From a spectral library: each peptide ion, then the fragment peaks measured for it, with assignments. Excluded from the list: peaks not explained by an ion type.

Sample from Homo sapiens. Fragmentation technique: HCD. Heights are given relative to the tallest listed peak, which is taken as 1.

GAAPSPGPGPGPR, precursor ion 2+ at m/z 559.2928
[127.087:0.08] (int. PG-CO)
[129.066:0.11] (b2)
[155.082:0.23] (int. PG)
[157.098:0.16] (int. PS-CO)
[157.108:0.01] (y1-H2O)
[167.082:0.03] (int. PS-H2O)
[175.119:0.03] (y1)
[185.093:0.24] (int. PS)
[200.103:0.04] (b3)
[224.104:0.03] (int. SPG-H2O)
[238.119:0.02] (int. APS-H2O)
[242.113:0.02] (int. SPG)
[256.131:0.03] (int. APS)
[290.665:0.14] (y6 2+)
[309.156:0.02] (int. PGPG)
[319.176:0.02] (y7 2+)
[356.197:0.02] (a5)
[367.703:0.71] (y8 2+)
[384.194:0.03] (b5)
[411.220:0.08] (y9 2+)
[426.248:0.13] (y4)
[459.747:0.07] (y10 2+)
[483.267:0.08] (y5)
[580.323:0.27] (y6)
[637.342:0.23] (y7)
[734.398:1.00] (y8)
[821.429:0.24] (y9)
[918.482:0.40] (y10)
ID confidence: 0.99

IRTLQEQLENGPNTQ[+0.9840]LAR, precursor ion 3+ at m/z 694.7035
[101.072:0.52] (imm. Q)
[102.056:0.42] (imm. E)
[175.120:0.70] (y1)
[246.157:0.13] (y2)
[306.697:0.11] (b5 2+)
[359.241:0.19] (y3)
[371.217:0.17] (b6 2+)
[400.717:0.40] (y7 2+)
[429.229:0.15] (y8 2+)
[435.246:0.42] (b7 2+)
[484.328:0.29] (b4)
[486.242:0.10] (y9 2+)
[488.285:0.17] (y4)
[589.329:0.42] (y5)
[612.385:0.91] (b5)
[685.354:0.14] (y6-H2O)
[703.371:0.18] (y6)
[741.425:0.69] (b6)
[747.392:0.64] (b13 2+)
[800.428:0.85] (y7)
[841.493:0.11] (a7)
[857.449:0.57] (y8)
[869.484:0.97] (b7)
[971.496:1.00] (y9)
[982.565:0.33] (b8)
[1083.516:0.36] (y10-NH3)
[1100.525:0.54] (y10)
[1282.674:0.17] (b11)
ID confidence: 0.99